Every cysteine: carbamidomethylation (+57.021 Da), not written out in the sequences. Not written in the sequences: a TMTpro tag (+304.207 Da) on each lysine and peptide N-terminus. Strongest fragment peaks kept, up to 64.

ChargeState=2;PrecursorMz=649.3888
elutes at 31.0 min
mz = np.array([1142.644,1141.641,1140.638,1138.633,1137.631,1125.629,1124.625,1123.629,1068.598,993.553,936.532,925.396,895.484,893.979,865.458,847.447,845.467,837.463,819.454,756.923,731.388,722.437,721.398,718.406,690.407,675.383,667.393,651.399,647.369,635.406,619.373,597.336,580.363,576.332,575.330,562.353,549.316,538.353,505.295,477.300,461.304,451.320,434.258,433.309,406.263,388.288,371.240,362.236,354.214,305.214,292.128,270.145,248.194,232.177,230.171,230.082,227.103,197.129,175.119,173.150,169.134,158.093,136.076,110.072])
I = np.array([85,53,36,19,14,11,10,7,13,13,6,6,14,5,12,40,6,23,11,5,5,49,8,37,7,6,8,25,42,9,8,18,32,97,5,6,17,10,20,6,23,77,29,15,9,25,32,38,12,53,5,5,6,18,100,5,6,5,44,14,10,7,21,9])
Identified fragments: 305.214 -> whole tag; 362.236 -> b1+; 433.309 -> a2+; 451.320 -> y1+; 461.304 -> b2+; 562.353 -> y2-H2O+; 576.332 -> b3+; 580.363 -> y2+; 619.373 -> a4+; 647.369 -> b4+; 651.399 -> y3+; 690.407 -> a5+; 718.406 -> b5+; 722.437 -> y4+; 819.454 -> y5-H2O+; 837.463 -> y5+; 847.447 -> b6+; 936.532 -> y6+
First choice: GVDAAEK [fairly confident]
Modified residues: only the fixed ones; Molecular formula: C44[13C]14H98N10[15N]4O18

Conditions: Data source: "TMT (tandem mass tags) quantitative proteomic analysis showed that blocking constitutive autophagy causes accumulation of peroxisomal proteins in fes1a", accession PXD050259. Source species: Arabidopsis thaliana. Sample conditions: material: seedlings; medium: MS solid medium. Proteins were cut into peptides with trypsin. The instrument was Q Exactive HF, and the fragmentation method was HCD.